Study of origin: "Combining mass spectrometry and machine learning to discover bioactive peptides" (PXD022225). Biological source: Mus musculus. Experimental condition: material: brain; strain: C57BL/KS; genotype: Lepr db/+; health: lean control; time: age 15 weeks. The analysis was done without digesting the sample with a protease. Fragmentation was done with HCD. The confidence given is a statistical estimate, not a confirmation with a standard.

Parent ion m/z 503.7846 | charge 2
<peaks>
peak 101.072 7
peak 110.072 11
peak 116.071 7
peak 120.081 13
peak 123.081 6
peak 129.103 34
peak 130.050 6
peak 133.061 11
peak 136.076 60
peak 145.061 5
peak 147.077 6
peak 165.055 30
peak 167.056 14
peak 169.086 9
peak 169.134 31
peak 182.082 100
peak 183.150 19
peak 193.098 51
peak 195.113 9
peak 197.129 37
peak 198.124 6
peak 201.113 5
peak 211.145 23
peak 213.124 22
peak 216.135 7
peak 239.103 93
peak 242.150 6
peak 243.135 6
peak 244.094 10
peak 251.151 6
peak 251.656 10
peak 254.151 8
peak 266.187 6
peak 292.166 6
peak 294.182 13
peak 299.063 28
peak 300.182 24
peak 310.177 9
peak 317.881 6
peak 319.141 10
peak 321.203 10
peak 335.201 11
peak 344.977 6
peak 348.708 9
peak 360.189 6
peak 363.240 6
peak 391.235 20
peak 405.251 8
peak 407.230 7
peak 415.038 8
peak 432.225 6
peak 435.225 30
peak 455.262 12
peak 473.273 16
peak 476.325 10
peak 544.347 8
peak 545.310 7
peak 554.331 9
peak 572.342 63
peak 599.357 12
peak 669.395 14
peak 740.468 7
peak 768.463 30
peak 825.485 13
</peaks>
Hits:
- GSSKLVPVGY	confident, 99%
Modifications: none
Chemical formula: C46H75N11O14
Calculated mass: 1005.5495 Da
Share of listed intensity explained: 51%
Cleavages seen: 7 of 9
Residues the ladder does not order: G1-S2, S3-K4
Fragment annotation: 136.076 [immonium Y], 145.061 [b2], 169.134 [internal VP-28], 182.082 [y1], 197.129 [internal VP], 198.124 [internal SK-18], 216.135 [internal SK], 239.103 [y2], 254.151 [internal PVG], 335.201 [b7^2], 360.189 [b4], 435.225 [y4], 455.262 [b5-18], 473.273 [b5], 544.347 [a6], 554.331 [b6-18], 572.342 [b6], 669.395 [b7], 740.468 [a8], 768.463 [b8], 825.485 [b9]